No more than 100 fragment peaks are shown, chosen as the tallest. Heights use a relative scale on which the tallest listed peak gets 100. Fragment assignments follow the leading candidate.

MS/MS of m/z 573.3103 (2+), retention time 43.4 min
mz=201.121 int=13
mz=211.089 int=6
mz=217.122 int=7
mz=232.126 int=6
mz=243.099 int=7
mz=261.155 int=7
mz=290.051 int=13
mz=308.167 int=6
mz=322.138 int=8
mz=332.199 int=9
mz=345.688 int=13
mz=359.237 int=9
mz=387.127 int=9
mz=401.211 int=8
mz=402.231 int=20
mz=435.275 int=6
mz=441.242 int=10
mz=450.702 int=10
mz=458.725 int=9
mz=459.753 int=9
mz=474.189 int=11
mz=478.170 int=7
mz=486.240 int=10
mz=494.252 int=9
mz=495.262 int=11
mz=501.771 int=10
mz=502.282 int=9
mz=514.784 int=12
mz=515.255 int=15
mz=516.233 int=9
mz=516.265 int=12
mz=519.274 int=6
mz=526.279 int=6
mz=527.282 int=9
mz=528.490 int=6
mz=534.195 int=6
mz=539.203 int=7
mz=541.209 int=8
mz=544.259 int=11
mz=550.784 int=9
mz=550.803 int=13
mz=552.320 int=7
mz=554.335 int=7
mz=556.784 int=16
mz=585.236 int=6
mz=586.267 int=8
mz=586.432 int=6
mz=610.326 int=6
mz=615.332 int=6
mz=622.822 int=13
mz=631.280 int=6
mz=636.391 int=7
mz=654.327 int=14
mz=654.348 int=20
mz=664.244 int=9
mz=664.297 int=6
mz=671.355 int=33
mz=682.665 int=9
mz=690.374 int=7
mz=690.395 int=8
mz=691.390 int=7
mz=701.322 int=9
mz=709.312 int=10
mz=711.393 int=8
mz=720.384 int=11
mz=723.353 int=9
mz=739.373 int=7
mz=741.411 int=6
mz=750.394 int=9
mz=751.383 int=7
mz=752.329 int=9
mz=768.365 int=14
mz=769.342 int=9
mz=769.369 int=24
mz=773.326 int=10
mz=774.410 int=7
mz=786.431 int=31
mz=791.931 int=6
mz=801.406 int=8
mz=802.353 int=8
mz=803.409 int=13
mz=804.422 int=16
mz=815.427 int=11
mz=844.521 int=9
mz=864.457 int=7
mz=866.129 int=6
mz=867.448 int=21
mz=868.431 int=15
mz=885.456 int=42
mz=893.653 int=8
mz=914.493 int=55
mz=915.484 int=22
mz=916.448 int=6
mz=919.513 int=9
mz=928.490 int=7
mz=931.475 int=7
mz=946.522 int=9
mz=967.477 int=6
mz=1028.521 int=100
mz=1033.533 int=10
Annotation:
m/z 232.126: y2
m/z 885.456: y8
m/z 261.155: b2
m/z 332.199: b3
m/z 786.431: b7
m/z 914.493: b8
m/z 1028.521: b9
m/z 868.431: y8-17
Proposed sequence: LFALHGFQNV
Confidence: 0.95
Molecular formula: C55H80N14O13 | Monoisotopic mass: 1144.6029 Da | Mass error: +2.7 ppm | Share of listed intensity explained: 23% | Cleavages seen: 5 of 9 | From protein: TetR-family transcriptional regulator (CCNA_02161, A0A0H3C9Q1) | Location: 33-42 | Protein's organism: Caulobacter vibrioides | Precursor neutral mass: 1144.606 Da | Peptide ends: one end was not made by the enzyme | Order not fixed by the main ion series: L1-F2, L4-F7

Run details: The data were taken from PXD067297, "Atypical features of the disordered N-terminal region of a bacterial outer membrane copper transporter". The sample derives from Caulobacter vibrioides NA1000. The protease used was trypsin. Data acquired on timsTOF Pro.